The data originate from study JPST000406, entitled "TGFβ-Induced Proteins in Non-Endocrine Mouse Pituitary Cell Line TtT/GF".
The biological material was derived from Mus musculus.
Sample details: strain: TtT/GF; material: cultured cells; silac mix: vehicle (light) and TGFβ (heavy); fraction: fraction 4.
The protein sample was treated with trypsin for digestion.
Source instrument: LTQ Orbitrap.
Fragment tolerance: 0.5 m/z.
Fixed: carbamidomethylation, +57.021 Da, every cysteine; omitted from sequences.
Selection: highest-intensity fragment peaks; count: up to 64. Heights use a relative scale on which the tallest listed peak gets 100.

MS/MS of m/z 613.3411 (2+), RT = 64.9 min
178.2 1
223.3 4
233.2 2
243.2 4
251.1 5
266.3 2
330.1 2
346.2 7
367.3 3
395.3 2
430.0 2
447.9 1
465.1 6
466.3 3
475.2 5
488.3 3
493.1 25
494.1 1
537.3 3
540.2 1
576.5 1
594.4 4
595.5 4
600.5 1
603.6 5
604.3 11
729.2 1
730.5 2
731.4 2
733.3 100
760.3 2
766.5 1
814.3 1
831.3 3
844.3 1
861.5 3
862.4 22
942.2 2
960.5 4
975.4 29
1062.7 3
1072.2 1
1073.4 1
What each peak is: 251.1 [b2]; 346.2 [b3-H2O]; 367.3 [y7^2]; 465.1 [a4]; 475.2 [b4-H2O]; 488.3 [y9^2]; 493.1 [b4]; 494.1 [b4 M+1]; 537.3 [y5]; 604.3 [prec-H2O^2]; 733.3 [y7]; 760.3 [b7]; 831.3 [b8]; 862.4 [y8]; 960.5 [b9]; 975.4 [y9]; 1062.7 [y10]
Possible peptides:
- YSLEPVAAELK(+6) [almost certain]
Precursor error: -1.7 ppm
Share of listed intensity explained: 81%
Taxon: Mus musculus
Measured neutral mass: 1224.668 Da
Stretches of unproven order: P5-V6, L10-K11